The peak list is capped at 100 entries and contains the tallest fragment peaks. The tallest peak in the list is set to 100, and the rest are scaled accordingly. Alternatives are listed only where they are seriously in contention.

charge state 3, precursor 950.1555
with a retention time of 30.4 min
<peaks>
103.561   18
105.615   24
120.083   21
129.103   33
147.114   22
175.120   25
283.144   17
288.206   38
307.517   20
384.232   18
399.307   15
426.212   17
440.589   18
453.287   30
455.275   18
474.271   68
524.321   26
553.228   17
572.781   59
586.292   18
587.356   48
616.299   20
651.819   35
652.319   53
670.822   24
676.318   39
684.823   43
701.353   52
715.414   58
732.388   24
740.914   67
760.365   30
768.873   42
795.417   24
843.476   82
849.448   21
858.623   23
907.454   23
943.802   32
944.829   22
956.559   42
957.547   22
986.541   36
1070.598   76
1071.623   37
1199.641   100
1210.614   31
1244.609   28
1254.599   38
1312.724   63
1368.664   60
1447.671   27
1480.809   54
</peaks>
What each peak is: 175.120: y1 | 288.206: y2 | 474.271: y4 | 587.356: y5 | 715.414: y6 | 843.476: y7 | 956.559: y8 | 1070.598: y9 | 1199.641: y10 | 1312.724: y11 | 1480.809: y13 | 740.914: y13++ | 453.287: b4 | 524.321: b5 | 1254.599: b11 | 1368.664: b12 | 684.823: b12++ | 768.873: b14++ | 732.388: y13-NH3++ | 676.318: b12-NH3++ | 1447.671: b13-H2O | 760.365: b14-NH3++ | 283.144: int. NPA
Proposed peptide: PKNLANEEETQNPALENLQQLGELR
Confidence in the match: 98%
Runners-up: none in contention
Mods: none; Formula: C120H198N36O44; Backbone bonds with an ion: 14 of 24; Measured neutral mass: 2847.445 Da; Order not fixed by the main ion series: P1-L4, N6-Q11, P13-A14, G22-E23

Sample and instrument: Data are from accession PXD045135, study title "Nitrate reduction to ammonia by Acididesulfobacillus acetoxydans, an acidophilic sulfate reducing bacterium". Sample origin: Acididesulfobacillus acetoxydans. The sample: strain: DSM 29876; material: cells; medium: anoxic basal medium with glycerol and yeast extract; time: mid-exponential phase; treatment: nitrate as electron acceptor (20 mM nitrate). Peptides were generated by digestion with trypsin. Recorded with HCD fragmentation (instrument: Orbitrap Exploris 480).